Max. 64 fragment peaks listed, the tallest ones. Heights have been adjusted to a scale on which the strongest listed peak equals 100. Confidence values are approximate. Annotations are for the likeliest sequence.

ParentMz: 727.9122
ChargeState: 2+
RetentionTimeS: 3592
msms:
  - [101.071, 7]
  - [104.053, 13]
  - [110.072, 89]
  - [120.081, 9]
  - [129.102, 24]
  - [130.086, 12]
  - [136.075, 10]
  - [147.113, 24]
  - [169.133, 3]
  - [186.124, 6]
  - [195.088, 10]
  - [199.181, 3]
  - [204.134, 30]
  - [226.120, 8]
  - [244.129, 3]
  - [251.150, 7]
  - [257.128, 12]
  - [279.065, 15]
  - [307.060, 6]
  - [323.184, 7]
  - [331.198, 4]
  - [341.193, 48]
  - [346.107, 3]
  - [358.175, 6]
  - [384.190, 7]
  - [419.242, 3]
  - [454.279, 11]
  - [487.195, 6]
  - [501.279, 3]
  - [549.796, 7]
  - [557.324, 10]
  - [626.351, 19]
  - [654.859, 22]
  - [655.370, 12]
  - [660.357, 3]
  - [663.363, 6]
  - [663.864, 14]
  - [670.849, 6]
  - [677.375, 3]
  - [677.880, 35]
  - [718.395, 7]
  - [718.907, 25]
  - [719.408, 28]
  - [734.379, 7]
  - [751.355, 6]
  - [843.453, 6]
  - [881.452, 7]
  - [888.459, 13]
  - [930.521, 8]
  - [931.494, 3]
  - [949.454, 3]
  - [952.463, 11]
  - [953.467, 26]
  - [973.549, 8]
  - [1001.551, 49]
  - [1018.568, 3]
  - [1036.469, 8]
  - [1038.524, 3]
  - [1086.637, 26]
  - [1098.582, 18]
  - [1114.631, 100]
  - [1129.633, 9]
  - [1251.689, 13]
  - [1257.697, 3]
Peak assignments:
147.113 → y1
204.134 → y2
341.193 → y3
454.279 → y4
557.324 → y10^2+
888.459 → b8
1001.551 → b9
501.279 → b9^2+
1114.631 → b10
1251.689 → b11
626.351 → b11^2+
654.859 → b12^2+
129.102 → y1-H2O
130.086 → y1-NH3
186.124 → y2-H2O
323.184 → y3-H2O
419.242 → y8-NH3^2+
199.181 → a2
973.549 → a9
1086.637 → a10
718.907 → parent-H2O^2+
719.408 → parent-NH3^2+
195.088 → internal HG
251.150 → internal LH
110.072 → imm. H
Candidates, best first: {"ILDRCSSILLHGK": 0.99}
Formula: C63H111N19O18S; Calculated monoisotopic mass: 1453.8075 Da; Mass error: +1.6 ppm; Bonds covered: 6 of 12; Protein: Sodium/potassium-transporting ATPase subunit alpha-1 (Atp1a1, Q8VDN2); Protein positions: 514-526; Organism: Mus musculus

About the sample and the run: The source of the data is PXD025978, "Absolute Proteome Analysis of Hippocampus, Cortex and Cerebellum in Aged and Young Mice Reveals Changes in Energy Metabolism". The sample was sourced from Mus musculus. Recorded for this sample: strain: C57BL/10J; extract: SDS lysate, MED FASP LysC and trypsin digest. Digested with trypsin. For these measurements the instrument was Q Exactive HF and fragmentation was done by HCD.